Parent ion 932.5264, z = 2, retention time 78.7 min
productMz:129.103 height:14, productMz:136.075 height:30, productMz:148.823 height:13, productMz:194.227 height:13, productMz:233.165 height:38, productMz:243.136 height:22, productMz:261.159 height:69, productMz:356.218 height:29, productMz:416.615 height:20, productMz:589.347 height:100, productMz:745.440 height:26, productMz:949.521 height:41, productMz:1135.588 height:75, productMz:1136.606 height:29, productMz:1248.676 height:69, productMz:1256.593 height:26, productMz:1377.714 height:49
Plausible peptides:
1) LFILELGEGFGVPGLFR, 90%
Theoretical neutral mass: 1863.0295 Da
Precursor error: +4.7 ppm
Explained intensity: 78%
Bond coverage: 7 of 16
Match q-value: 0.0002
From protein: Deacetylase sirtuin-type domain-containing protein (ANACAC_00384, B0MA11)
Position in protein: 203-219
Taxon: Anaerostipes caccae
Observed mass: 1863.038 Da
Residues whose order the peaks leave open: L1-F2, G7-E8, G9-F10, G11-V12, P13-R17
What each peak is:
233.165 → a2
243.136 → internal LE
261.159 → b2
356.218 → internal ILE
589.347 → y5
745.440 → y7
949.521 → y9
1135.588 → y11
1248.676 → y12
1377.714 → y13

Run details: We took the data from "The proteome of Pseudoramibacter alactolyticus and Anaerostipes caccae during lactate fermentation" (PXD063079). Organisms in this study: Anaerostipes caccae and Pseudoramibacter alactolyticus. Sample details: material: cells; time: mid-exponential phase. The digesting enzyme was trypsin. The measurements used Q Exactive as the mass spectrometer and HCD for fragmentation.